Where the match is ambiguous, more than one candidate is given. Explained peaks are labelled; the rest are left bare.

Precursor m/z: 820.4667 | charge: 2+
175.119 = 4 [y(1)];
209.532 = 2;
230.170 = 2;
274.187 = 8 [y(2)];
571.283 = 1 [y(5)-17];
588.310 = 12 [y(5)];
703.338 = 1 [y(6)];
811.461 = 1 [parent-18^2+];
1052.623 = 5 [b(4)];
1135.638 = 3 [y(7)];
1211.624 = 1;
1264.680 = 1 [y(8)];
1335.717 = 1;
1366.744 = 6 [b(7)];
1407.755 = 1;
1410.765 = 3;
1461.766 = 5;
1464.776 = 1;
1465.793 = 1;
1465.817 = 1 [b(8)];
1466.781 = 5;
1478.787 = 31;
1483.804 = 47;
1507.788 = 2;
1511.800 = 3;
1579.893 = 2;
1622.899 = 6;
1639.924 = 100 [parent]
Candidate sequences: {"[TMTpro]-AEK[TMTpro]DNAEVR": "near certain, 99%"}
Modified residues: a TMTpro tag on the N-terminus and a TMTpro tag on K3
Mass error: +0.1 ppm
Explained intensity: 56%
Cleavages seen: 6 of 8
Species: Python bivittatus

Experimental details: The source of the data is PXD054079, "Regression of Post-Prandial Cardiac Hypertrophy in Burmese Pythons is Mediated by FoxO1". Taxon: Python bivittatus. Sample conditions: material: heart ventricle tissue; mixed: pooled feeding timepoints (TMT multiplex). Proteins were proteolysed with trypsin. Mass spectrometer: Q Exactive HF-X. These are deconvoluted peaks, so an ion of higher charge, the precursor included, can appear at its 1+ m/z.